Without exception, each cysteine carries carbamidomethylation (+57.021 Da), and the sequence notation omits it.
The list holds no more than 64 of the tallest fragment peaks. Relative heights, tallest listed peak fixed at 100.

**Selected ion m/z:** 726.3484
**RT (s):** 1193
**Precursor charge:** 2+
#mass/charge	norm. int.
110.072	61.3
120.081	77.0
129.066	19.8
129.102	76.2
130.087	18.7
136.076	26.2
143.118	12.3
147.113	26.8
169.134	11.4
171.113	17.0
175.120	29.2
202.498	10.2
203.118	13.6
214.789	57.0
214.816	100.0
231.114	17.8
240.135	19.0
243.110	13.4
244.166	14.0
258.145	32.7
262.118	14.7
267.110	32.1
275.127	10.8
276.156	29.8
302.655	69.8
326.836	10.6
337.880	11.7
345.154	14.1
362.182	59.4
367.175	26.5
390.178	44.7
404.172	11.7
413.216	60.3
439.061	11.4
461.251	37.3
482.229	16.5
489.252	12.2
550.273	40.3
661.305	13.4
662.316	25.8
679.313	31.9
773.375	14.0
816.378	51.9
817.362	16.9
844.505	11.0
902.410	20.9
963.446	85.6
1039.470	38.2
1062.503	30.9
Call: GAGGFVFHEHHEK [secure]
Monoisotopic mass: 1450.6742 Da
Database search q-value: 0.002
Protein: Abscisic stress ripening (LOC100844019, I1IN83)
Location: 106-118
Neutral mass: 1450.682 Da
Order taken from the database: G1-A2
Matched peaks: 963.446 -> y7 | 120.081 -> Imm-F | 129.102 -> y1-H2O | 110.072 -> Imm-H | 413.216 -> y3 | 362.182 -> a5 | 816.378 -> y6 | 390.178 -> b5 | 550.273 -> y4 | 1039.470 -> b10 | 461.251 -> a6 | 258.145 -> y2-H2O | 267.110 -> int. HE | 679.313 -> y5 | 1062.503 -> y8 | 276.156 -> y2 | 147.113 -> y1 | 662.316 -> y11 2+ | 902.410 -> b9 | 129.066 -> b2 | 130.087 -> y1-NH3 | 482.229 -> y7 2+ | 262.118 -> int. GGF | 773.375 -> b8 | 243.110 -> b4 | 661.305 -> y5-H2O | 489.252 -> b6 | 275.127 -> int. HH

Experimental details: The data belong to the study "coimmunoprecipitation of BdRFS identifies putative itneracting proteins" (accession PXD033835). The sample derives from Brachypodium distachyon. Sample details: material: leaf; health: healthy; extract: co-immunoprecipitation eluate, in-gel trypsin digest. Proteins were digested with trypsin. Instrument: Q Exactive HF (fragmentation by HCD).